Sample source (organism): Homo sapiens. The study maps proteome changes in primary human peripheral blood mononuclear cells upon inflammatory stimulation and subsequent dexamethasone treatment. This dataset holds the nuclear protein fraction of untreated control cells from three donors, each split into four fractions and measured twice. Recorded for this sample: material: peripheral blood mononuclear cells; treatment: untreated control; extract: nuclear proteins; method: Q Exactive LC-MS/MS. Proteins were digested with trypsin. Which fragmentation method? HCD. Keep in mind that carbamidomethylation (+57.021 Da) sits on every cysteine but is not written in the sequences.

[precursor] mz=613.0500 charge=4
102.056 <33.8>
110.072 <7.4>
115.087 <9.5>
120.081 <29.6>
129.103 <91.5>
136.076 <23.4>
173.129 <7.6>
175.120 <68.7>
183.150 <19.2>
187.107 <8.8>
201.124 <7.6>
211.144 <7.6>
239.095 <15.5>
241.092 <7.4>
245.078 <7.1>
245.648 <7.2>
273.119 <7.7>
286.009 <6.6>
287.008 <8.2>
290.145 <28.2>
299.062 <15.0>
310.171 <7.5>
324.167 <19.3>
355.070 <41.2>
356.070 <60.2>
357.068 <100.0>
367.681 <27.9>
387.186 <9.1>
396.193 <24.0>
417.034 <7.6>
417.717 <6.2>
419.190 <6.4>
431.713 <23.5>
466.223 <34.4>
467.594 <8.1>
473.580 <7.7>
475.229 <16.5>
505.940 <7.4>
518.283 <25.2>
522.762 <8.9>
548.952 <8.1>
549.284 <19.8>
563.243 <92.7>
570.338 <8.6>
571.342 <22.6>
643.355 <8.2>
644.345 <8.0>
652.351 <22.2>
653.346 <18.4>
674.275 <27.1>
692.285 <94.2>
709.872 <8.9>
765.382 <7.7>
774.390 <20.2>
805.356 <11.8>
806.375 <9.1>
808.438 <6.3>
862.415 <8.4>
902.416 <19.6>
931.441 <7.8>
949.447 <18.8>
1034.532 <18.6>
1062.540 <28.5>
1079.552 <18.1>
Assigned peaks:
* 175.12 = y1 +R
* 290.15 = y2 +D
* 419.19 = y3 +E
* 563.24 = y5 +GS
* 692.29 = y6 +E
* 805.36 = y7 +L
* 902.42 = y8 +P
* 518.28 = b4
* 324.17 = b5 2+ +E
* 367.68 = b6 2+ +S
* 396.19 = b7 2+ +G
* 862.42 = b8 +A
* 431.71 = b8 2+
* 949.45 = b9 +S
* 475.23 = b9 2+
* 1062.54 = b10 +I
* 652.35 = b12 2+ +KI
* 709.87 = b13 2+ +D
* 473.58 = b13 3+
* 774.39 = b14 2+ +E
* 548.95 = b15 3+ +P
* 273.12 = y2-NH3
* 674.28 = y6-H2O
* 387.19 = b7-H2O 2+
* 931.44 = b9-H2O
* 466.22 = b9-H2O 2+
* 522.76 = b10-H2O 2+
* 643.36 = b12-H2O 2+
* 765.38 = b14-H2O 2+
* 1034.53 = a10
* 173.13 = internal-SI-CO
* 183.15 = internal-PL-CO
* 201.12 = internal-SI
* 211.14 = internal-PL
* 245.08 = internal-DE
* 102.06 = imm E
* 110.07 = imm H
Potential peptides: {"[-17.0265]-QIRHESGASIKIDEPLEGSEDR": 0.90}
PTMs: cyclisation to pyroglutamate on the N-terminus
Taxon: Homo sapiens
Measured neutral mass: 2448.171 Da